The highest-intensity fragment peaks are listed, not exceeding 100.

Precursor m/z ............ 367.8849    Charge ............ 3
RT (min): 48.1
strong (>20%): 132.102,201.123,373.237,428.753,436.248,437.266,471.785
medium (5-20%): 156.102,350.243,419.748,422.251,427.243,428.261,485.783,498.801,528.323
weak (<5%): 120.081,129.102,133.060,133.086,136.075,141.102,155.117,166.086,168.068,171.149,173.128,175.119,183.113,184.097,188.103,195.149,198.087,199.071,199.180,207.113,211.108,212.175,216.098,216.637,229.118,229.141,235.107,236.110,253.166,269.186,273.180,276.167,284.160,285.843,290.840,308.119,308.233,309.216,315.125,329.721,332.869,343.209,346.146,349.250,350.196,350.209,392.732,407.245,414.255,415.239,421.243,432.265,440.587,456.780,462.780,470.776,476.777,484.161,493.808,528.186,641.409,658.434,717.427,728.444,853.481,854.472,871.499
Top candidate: DIQSILRTR
Assignment confidence: high, 99%
Mods: none
Monoisotopic mass: 1100.6302 Da
Precursor mass error: +2.4 ppm
Intensity explained: 55%
Bond coverage: 8 of 8
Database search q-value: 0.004
Protein's organism: Homo sapiens
Measured neutral mass: 1100.633 Da
Residues whose order the peaks leave open: none
Interpreted peaks: y1 = 175.119 | internal QS-CO = 188.103 | internal QS-H2O = 198.087 | a2 = 201.123 | b2-H2O = 211.108 | internal QS = 216.098 | y3^2 = 216.637 | b2 = 229.118 | y4^2 = 273.180 | y2 = 276.167 | y5^2 = 329.721 | y6^2 = 373.237 | y3-H2O = 414.255 | y3-NH3 = 415.239 | y7-H2O^2 = 428.261 | y7-NH3^2 = 428.753 | y3 = 432.265 | y7^2 = 437.266 | y8^2 = 493.808 | y4-NH3 = 528.323 | y5-NH3 = 641.409 | y5 = 658.434 | y6-NH3 = 728.444

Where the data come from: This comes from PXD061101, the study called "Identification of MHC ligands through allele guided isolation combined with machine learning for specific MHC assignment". Organism of origin: Homo sapiens. Recorded for this sample: strain: LP-1; material: cell line MHC class I immunopeptides; extract: 50% acetonitrile C18 elution. These peptides were analyzed without prior protease digestion. Instrument: Q Exactive (fragmentation by HCD).